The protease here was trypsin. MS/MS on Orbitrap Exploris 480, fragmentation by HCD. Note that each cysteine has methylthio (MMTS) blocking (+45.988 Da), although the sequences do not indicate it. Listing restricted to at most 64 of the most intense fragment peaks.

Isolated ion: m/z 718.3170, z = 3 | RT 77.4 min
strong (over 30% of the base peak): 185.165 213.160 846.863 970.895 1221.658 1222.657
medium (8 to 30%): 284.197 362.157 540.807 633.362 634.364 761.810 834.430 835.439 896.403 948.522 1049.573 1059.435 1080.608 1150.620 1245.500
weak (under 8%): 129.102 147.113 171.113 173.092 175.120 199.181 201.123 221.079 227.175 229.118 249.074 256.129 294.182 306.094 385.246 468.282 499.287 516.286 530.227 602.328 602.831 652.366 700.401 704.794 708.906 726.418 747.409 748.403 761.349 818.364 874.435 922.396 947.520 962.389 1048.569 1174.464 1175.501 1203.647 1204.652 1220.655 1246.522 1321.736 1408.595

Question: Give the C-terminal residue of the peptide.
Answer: Arginine, written R.

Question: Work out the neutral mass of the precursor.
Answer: 2151.929 Da. Working: subtract the proton mass 1.00728 from the m/z, then multiply by 3.

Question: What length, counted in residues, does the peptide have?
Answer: A total of 18 residues.

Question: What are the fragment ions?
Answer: 175.120 = y1 | 516.286 = y4 | 922.396 = y7 | 1059.435 = y8 | 530.227 = y8^2+ | 1174.464 = y9 | 1245.500 = y10 | 1408.595 = y11 | 704.794 = y11^2+ | 761.810 = y12^2+ | 818.364 = y13^2+ | 846.863 = y14^2+ | 896.403 = y15^2+ | 970.895 = y16^2+ | 213.160 = b2 | 362.157 = b3 | 962.389 = y16-17^2+ | 185.165 = a2 | 171.113 = internal GL | 221.079 = internal CV-28 | 249.074 = internal CV | 306.094 = internal CVG

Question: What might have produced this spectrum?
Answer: VICVGLNYADHCQEQNVR (very strong)

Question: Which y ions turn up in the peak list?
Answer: y1, y4, y7, y8, y9, y10, y11, y12, y13, y14, y15 and y16.

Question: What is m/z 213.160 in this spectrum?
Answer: Assignment for m/z 213.160: b2, i.e. the first 2 residues (VI), charge 1+.

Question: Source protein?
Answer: Oxaloacetate tautomerase Fahd2a, mitochondrial (Fahd2a, B2RYW9), residues 108 to 125.

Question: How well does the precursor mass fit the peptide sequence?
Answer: The calculated m/z equals 718.3180; accordingly, the error equals -1.4 ppm.